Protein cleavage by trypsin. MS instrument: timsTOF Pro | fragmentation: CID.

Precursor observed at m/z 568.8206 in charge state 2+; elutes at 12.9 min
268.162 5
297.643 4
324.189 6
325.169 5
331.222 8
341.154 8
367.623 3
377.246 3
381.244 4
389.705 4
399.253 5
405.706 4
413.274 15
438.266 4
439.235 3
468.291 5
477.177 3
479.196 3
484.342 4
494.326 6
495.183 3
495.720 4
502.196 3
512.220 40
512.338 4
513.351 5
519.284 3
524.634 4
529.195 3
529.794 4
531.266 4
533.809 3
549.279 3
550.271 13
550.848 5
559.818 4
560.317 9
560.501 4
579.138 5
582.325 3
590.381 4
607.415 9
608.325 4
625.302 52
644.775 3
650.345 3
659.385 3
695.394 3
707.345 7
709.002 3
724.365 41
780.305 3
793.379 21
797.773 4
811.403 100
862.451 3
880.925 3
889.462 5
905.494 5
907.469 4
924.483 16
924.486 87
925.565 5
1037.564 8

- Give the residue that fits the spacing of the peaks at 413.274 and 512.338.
  Gap 99.064: valine (V), residue mass 99.068.

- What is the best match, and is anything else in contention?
  VLLSVLGNHQG, 0.99

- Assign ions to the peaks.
  341.15 → y3
413.27 → b4
494.33 → b5-H2O
495.18 → y5-NH3
512.22 → y5
512.34 → b5
519.28 → y10++
559.82 → precursor-H2O++
560.32 → precursor-NH3++
607.42 → b6-H2O
625.30 → y6
707.35 → y7-NH3
724.37 → y7
793.38 → y8-H2O
811.40 → y8
907.47 → y9-NH3
924.49 → y9
1037.56 → y10

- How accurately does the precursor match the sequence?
  Theory gives m/z 568.8248; the error is then -7.3 ppm.

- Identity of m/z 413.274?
  The ion at m/z 413.274 is b4, corresponding to the first 4 residues (VLLS), charge 1+.